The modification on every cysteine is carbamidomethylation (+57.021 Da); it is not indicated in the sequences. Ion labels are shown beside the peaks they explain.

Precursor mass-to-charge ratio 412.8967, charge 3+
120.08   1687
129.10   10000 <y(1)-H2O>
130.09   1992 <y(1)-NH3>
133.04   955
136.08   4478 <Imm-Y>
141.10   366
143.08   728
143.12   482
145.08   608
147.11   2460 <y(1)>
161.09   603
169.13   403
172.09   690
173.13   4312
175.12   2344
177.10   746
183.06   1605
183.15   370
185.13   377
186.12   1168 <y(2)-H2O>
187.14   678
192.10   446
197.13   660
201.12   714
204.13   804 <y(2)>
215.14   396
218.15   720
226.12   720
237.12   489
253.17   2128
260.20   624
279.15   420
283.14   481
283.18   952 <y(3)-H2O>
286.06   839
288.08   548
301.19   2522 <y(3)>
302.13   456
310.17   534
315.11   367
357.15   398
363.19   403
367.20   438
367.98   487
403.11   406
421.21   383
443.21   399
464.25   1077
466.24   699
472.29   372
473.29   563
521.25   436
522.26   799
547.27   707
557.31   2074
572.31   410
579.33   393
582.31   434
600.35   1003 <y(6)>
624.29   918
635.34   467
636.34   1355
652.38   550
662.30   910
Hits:
  MKYTIGNKPGK - very likely, 90%
Molecular formula: C55H93N15O15S
Precursor error: -1.1 ppm
Explained intensity: 37%
Stretches of unproven order: M1-I5, G6-K8

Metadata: Conditions of this sample: organism: Clostridium kluyveri-dominated enrichment culture; material: cell pellet; medium: mineral medium. For digestion, trypsin was used. Instrument: Q Exactive; fragmentation: HCD.